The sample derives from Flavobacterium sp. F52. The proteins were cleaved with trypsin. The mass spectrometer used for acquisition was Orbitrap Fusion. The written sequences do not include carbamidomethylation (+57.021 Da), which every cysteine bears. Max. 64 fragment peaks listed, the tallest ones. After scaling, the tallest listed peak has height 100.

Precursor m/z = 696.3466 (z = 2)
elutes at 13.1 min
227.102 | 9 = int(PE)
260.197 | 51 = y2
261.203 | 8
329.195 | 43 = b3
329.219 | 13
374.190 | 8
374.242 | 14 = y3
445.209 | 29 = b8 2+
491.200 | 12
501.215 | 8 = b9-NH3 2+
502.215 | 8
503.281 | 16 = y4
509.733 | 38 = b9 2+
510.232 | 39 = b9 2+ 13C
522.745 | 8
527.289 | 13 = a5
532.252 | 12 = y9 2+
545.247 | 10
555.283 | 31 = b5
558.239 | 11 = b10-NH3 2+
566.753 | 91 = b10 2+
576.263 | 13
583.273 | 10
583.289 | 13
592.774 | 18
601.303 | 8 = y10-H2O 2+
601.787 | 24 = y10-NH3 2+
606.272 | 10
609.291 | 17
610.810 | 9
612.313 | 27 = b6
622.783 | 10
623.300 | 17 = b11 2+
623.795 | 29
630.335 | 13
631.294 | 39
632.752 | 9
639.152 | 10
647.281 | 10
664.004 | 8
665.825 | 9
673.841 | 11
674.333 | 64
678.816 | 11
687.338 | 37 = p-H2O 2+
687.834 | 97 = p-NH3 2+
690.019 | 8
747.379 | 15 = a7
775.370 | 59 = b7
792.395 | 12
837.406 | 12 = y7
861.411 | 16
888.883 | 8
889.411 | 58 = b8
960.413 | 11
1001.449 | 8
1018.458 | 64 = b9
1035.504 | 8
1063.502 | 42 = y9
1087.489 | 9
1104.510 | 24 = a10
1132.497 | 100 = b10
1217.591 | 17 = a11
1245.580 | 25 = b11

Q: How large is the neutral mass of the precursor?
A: 1390.679 Da, which is the difference m/z − 1.00728 multiplied by 2.

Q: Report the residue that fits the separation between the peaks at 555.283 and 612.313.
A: With a residue mass of 57.021, glycine (G) matches the gap of 57.030.

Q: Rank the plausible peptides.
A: TARPEGYNENIK
Confidence in the match: 0.99

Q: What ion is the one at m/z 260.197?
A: That's y2 at m/z 260.197, in other words the last 2 residues (IK), charge 1+.

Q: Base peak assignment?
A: The ion observed at m/z 1132.497 is b10. It represents the first 10 residues (TARPEGYNEN), charge 1+.

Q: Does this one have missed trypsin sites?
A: The peptide contains none.

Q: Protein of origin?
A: TonB-linked outer membrane protein, SusC/RagA family (NU08_1007, A0A444W2X4, Flavobacterium anhuiense), residues 661 to 672; the same sequence is also encoded elsewhere (other genes: 1).